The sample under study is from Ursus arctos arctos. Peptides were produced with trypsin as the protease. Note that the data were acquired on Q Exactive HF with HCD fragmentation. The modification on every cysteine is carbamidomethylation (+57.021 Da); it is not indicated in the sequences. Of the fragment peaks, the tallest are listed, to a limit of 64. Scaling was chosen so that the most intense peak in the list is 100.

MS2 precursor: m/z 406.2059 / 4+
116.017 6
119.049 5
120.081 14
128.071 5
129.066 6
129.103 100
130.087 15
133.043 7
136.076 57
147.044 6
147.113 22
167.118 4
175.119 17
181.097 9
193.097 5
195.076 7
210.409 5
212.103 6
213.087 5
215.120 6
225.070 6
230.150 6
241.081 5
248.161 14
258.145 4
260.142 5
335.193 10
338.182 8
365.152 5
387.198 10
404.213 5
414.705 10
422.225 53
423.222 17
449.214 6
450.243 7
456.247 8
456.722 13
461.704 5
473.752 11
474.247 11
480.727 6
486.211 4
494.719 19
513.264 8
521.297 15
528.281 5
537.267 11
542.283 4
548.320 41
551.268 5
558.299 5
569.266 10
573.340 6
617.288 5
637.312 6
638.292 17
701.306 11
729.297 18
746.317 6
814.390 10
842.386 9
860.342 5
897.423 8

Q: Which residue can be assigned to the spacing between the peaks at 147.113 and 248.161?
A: Delta = 101.048; match: threonine (T) (residue mass 101.048).

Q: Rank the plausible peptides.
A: KMPERGECIVSSTK
Certainty: firm, 99%

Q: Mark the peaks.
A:
129.10: y1-H2O
422.23: y4
147.11: y1
494.72: b8²⁺
729.30: int. PERGEC
130.09: y1-NH3
521.30: y5
248.16: y2
414.71: b7²⁺
569.27: int. PERGE
335.19: y3
133.04: imm C(cam)
230.15: y2-H2O
260.14: b2
551.27: b9²⁺
404.21: y4-H2O
486.21: b8-NH3²⁺

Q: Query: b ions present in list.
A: b2, b7, b8 and b9.

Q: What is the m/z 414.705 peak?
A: m/z: 414.705 | Ion: b7²⁺ | Description: the first 7 residues (KMPERGE), charge 2+

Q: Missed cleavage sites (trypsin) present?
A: Missed sites: 2, after K1 and R5.

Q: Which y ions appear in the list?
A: y1, y2, y3, y4 and y5.